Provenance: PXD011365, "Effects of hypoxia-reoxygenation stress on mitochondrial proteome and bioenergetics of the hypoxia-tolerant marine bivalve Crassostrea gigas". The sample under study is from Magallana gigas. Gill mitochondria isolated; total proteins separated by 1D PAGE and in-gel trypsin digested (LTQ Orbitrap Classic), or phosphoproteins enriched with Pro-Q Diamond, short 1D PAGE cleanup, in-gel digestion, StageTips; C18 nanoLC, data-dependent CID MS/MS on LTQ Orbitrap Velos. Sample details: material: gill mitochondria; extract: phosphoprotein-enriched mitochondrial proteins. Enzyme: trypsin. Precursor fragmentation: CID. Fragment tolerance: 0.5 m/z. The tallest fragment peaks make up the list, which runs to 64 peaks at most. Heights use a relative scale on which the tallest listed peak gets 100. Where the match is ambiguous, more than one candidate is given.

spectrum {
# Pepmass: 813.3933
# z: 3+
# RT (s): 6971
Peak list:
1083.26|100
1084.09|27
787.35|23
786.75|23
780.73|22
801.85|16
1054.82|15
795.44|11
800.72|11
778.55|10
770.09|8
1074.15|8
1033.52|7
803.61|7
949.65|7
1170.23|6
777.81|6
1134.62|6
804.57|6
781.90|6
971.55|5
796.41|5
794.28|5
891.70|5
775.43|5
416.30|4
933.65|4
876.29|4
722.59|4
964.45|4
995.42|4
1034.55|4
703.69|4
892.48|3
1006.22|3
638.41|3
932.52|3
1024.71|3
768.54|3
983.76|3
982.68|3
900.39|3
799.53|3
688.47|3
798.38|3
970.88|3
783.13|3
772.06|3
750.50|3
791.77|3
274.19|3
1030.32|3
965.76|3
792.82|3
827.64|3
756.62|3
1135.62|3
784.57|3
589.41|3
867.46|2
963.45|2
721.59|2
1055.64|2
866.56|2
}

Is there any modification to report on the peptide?
Yes. Modification entry: propionamide on C2.

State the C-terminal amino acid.
K, lysine.

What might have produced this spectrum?
  VC(+71.04)GPLDEDEKFTTEDVDLLTK	0.90

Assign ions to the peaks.
274.19 -> b2+, 589.41 -> y5+, 688.47 -> y6+, 770.09 -> y13++, 780.73 -> y20+++, 803.61 -> y7+, 827.64 -> y14++, 900.39 -> b8+, 932.52 -> y8+, 949.65 -> y16++, 1006.22 -> y17++, 1033.52 -> y9+, 1034.55 -> y9+ iso1, 1054.82 -> y18++, 1083.26 -> y19++, 1134.62 -> y10+, 1135.62 -> y10+ iso1, 1170.23 -> y20++

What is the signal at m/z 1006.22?
The peak at m/z 1006.22 is assigned to y17++, which represents the last 17 residues (LDEDEKFTTEDVDLLTK), charge 2+.